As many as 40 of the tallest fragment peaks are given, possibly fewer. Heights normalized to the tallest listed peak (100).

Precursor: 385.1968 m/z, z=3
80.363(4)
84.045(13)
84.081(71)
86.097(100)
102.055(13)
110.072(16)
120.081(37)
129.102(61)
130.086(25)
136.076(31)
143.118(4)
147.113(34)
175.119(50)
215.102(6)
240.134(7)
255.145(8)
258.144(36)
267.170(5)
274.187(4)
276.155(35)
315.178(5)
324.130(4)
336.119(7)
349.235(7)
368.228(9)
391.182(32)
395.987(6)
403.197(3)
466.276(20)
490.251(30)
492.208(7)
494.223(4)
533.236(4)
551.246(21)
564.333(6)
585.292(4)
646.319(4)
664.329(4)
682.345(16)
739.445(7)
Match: SKYDGLVDEK (prob. 0.99)
Mods: none; Elemental formula: C50H80N12O19; Precursor error: +2.0 ppm; Bond coverage: 6 of 9; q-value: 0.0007; Protein match: PDZ_6 domain-containing protein (A0A5K4F0P7); Organism: Schistosoma mansoni; Neutral mass: 1152.569 Da; Order not shown by the fragments: S1-D4
Ions assigned: Imm-L/I at 86.097; Imm-K-NH3 at 84.081; y1-H2O at 129.102; y2-H2O at 258.144; y2 at 276.155; y1 at 147.113; y3 at 391.182; Imm-Y at 136.076; y4 at 490.251; y1-NH3 at 130.086; b5 at 551.246; Imm-E at 102.055; Imm-E-H2O at 84.045; internal YDG at 336.119; internal VD at 215.102; b4 at 494.223; b6 at 664.329; b5-H2O at 533.236; b6-H2O at 646.319

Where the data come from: organism=Schistosoma mansoni. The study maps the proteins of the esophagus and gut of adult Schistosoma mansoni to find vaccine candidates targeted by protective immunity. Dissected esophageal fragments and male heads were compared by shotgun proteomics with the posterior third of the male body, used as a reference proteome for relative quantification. Recorded for this sample: material: esophageal fragment; time: adult, 45 days after mouse infection. The digesting enzyme was trypsin.